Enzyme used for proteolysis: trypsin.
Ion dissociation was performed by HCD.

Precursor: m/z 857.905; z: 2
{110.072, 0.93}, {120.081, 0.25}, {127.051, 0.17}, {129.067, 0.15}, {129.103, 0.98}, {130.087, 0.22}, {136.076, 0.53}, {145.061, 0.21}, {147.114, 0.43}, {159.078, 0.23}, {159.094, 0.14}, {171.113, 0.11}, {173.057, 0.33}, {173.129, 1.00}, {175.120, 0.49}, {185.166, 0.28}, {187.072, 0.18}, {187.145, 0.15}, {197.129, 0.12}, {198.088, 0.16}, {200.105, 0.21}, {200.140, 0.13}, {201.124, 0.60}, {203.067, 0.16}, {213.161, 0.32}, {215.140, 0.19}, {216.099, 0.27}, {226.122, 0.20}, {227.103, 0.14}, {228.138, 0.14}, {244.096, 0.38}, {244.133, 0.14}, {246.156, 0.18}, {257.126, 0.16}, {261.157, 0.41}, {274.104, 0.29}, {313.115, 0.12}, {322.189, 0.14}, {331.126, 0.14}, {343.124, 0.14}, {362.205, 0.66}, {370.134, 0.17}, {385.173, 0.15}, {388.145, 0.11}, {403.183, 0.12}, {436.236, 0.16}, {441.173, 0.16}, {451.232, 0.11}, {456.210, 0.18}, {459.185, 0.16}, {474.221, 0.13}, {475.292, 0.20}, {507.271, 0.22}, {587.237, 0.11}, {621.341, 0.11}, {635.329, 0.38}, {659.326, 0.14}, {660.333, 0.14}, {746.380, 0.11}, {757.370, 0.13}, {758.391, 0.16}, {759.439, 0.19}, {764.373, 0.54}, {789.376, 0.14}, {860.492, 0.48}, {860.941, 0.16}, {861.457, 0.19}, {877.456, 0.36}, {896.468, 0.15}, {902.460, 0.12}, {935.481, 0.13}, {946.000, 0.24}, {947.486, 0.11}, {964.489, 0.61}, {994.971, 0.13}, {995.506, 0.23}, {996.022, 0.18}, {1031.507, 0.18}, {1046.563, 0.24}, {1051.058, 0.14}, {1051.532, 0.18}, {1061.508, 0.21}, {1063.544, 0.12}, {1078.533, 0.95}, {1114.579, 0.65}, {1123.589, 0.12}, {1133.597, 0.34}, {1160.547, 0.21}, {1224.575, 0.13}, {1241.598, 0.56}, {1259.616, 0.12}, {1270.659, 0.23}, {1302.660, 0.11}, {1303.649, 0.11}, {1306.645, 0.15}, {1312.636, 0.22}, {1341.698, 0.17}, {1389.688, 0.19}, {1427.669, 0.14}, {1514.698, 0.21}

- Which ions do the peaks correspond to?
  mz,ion
173.13,a(2)+
1078.53,y(9)+
964.49,y(8)+
201.12,b(2)+
1241.60,y(10)+
764.37,y(6)+
136.08,imm Y
175.12,y(1)+
635.33,y(5)+
877.46,y(7)+
274.10,int SDA
120.08,imm F
1312.64,y(11)+
507.27,y(4)+
1514.70,y(13)+
1061.51,y(9)-NH3+
456.21,b(5)-H2O+
436.24,y(3)+
385.17,b(4)-H2O+
322.19,y(2)+
1427.67,y(12)+
474.22,b(5)+
1224.58,y(10)-NH3+
403.18,b(4)+

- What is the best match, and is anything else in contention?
  SLSDAYNSLEQANFR
Assignment confidence: 0.99
Close rivals: none found